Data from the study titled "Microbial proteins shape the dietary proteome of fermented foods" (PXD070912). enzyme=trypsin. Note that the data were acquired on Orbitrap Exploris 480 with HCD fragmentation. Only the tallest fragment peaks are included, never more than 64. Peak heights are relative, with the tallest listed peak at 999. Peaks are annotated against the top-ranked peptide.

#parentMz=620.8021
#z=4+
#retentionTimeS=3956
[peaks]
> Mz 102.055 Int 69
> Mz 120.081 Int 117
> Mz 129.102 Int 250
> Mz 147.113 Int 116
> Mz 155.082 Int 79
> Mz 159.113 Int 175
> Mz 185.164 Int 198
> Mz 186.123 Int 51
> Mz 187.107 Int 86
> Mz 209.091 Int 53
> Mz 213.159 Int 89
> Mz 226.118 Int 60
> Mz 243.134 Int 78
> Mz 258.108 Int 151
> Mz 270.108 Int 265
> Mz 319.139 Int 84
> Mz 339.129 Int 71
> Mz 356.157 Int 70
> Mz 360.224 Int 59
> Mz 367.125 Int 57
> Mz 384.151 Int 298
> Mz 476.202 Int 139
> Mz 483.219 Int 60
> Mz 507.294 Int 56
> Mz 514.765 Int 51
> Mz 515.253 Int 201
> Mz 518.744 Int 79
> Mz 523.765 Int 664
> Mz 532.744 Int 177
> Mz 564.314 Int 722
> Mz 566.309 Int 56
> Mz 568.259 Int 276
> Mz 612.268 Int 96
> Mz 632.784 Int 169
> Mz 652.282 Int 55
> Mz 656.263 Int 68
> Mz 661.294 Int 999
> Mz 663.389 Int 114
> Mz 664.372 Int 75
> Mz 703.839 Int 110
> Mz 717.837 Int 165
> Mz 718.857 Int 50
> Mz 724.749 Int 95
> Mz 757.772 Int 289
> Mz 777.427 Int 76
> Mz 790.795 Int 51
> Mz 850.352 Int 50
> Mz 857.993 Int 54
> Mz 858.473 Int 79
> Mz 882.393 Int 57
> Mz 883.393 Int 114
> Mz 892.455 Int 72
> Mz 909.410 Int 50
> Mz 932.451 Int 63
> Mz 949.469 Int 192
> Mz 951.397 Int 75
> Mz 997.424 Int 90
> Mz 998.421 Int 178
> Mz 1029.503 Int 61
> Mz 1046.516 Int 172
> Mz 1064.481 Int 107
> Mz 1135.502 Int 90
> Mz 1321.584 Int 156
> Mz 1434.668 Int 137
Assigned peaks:
147.113,y1 +K
360.224,y3 +NV
507.294,y4 +F
564.314,y5 +G
663.389,y6 +V
777.427,y7 +N
892.455,y8 +D
949.469,y9 +G
1046.516,y10 +P
523.765,y10(2+)
187.107,b2 +SV
850.352,b7
568.259,b10(2+) +ALT
632.784,b11(2+) +E
1321.584,b12 +G
661.294,b12(2+)
1434.668,b13 +L
717.837,b13(2+)
909.410,b17(2+)
129.102,y1-H2O
932.451,y9-NH3
1029.503,y10-NH3
514.765,y10-H2O(2+)
515.253,y10-NH3(2+)
159.113,a2
155.082,int. PG
270.108,int. PGD
319.139,int. GFN
384.151,int. PGDN
483.219,int. PGDNV
102.055,immonium E
120.081,immonium F
Best hit: SVEMHHEALTEGLPGDNVGFNVK
Certainty: likely
Close rivals: nothing close
Measured neutral mass: 2479.179 Da